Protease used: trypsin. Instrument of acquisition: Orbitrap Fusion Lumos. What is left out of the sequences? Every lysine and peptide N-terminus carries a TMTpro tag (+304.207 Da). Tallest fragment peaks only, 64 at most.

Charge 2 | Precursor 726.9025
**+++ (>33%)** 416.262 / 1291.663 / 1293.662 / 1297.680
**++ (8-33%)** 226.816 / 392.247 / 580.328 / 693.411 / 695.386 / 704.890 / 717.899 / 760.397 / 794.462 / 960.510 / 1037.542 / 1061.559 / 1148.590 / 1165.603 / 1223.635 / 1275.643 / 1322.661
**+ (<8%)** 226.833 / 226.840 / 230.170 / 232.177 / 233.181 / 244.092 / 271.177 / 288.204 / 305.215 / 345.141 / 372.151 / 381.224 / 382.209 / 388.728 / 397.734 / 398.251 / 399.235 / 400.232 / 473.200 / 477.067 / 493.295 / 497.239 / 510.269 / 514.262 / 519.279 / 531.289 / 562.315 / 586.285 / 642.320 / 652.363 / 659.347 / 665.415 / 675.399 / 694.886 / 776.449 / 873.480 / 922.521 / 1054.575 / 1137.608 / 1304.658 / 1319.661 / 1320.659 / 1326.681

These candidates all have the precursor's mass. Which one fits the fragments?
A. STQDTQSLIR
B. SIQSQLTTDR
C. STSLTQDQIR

C.

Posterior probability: 99%
Ions assigned: 271.18 is y2-NH3+ | 288.20 is y2+ | 305.22 is tag ion | 345.14 is internal TQD | 372.15 is internal QDQ | 392.25 is b1+ | 398.25 is y3-H2O+ | 399.24 is y3-NH3+ | 416.26 is y3+ | 473.20 is internal TQDQ | 493.30 is b2+ | 514.26 is y4-NH3+ | 531.29 is y4+ | 562.32 is b3-H2O+ | 580.33 is b3+ | 642.32 is y5-NH3+ | 659.35 is y5+ | 665.42 is a4+ | 675.40 is b4-H2O+ | 693.41 is b4+ | 717.90 is precursor-H2O++ | 760.40 is y6+ | 776.45 is b5-H2O+ | 794.46 is b5+ | 873.48 is y7+ | 922.52 is b6+ | 960.51 is y8+ | 1037.54 is b7+ | 1061.56 is y9+ | 1137.61 is a8+ | 1165.60 is b8+